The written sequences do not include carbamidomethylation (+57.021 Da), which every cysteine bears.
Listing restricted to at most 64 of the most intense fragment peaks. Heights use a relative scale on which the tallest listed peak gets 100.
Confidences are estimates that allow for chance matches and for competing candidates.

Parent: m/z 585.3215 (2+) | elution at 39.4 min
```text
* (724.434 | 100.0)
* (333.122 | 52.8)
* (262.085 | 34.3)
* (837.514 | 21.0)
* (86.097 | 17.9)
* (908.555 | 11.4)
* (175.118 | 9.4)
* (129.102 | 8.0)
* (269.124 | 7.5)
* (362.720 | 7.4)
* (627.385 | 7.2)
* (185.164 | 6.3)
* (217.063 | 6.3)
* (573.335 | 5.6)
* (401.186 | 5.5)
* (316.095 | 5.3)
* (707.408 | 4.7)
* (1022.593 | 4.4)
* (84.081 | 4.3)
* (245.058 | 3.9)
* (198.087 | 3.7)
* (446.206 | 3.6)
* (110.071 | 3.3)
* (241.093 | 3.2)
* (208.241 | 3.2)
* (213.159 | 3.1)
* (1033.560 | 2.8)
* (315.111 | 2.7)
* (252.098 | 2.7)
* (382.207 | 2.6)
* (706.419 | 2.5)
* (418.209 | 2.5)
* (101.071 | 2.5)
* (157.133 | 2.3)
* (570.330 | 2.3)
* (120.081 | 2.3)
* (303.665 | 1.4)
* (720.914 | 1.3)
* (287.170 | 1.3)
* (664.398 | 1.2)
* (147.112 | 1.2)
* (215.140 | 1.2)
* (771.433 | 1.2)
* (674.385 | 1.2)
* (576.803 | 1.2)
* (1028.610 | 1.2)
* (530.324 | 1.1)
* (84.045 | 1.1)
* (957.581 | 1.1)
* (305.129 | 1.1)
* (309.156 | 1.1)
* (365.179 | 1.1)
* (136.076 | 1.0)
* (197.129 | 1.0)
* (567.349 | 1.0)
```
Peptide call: M(ox)NALPPLLER, 0.99
Mods: oxidation on M1 | Formula: C51H88N14O15S | Share of listed intensity explained: 79%
Ions assigned: 175.118 y1; 530.324 y4; 627.385 y5; 724.434 y6; 362.720 y6^2+; 837.514 y7; 908.555 y8; 1022.593 y9; 262.085 b2; 333.122 b3; 446.206 b4; 706.419 y6-H2O; 707.408 y6-NH3; 198.087 b2-CH4SO; 245.058 b2-NH3; 269.124 b3-CH4SO; 315.111 b3-H2O; 316.095 b3-NH3; 382.207 b4-CH4SO; 305.129 a3; 418.209 a4; 576.803 precursor-NH3^2+; 84.045 E-H2O immonium; 86.097 L/I immonium

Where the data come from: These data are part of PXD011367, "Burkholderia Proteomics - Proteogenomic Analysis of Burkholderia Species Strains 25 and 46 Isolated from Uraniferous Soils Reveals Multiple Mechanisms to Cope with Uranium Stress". Sample organism: Burkholderia sp. H5.7(2011). Sample details: strain: SRS-46; genome: SAMN08567954; material: cells; treatment: uranyl nitrate; dose: 1000 µM uranium; time: 1 day; medium: 4 M medium with 0.04% yeast extract. The digestion used trypsin. Instrument of acquisition: Q Exactive.